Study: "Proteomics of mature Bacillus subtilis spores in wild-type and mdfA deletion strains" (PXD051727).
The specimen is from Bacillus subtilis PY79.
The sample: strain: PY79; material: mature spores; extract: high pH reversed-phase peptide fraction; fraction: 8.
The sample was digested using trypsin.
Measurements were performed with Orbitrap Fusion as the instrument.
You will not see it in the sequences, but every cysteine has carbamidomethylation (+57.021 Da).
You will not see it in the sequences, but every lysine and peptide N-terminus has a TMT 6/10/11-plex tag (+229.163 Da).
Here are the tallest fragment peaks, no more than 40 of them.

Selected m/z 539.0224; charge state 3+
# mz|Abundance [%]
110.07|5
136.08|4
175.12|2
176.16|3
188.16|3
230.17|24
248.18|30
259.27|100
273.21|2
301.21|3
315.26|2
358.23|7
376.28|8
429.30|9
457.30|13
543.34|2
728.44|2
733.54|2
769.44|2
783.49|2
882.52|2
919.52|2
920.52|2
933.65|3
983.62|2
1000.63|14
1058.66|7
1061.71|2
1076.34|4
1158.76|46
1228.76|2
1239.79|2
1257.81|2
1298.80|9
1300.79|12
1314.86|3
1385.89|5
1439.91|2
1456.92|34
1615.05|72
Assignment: AGVPGASLKK
Chance of being right: 0.99
Modifications: only the fixed ones; Precursor mass error: +1.0 ppm; Matched intensity: 44%; Backbone bonds with an ion: 8 of 9; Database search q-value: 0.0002; Protein match: Putative HTH-type transcriptional regulator YwnA (ywnA, P71036); Protein positions: 55-64; Protein's organism: Bacillus subtilis; Neutral mass: 1614.045 Da
Fragment matches: {"376.28": "y1 +K", "733.54": "y2 +K", "933.65": "y4 +SL", "1061.71": "y6 +GA", "1158.76": "y7 +P", "1314.86": "y9 +GV", "301.21": "b1 +A", "358.23": "b2 +G", "457.30": "b3 +V", "769.44": "b7", "882.52": "b8 +L", "1239.79": "b9 +K", "273.21": "a1", "429.30": "a3", "1615.05": "parent", "783.49": "int(PGASLK)", "230.17": "whole tag"}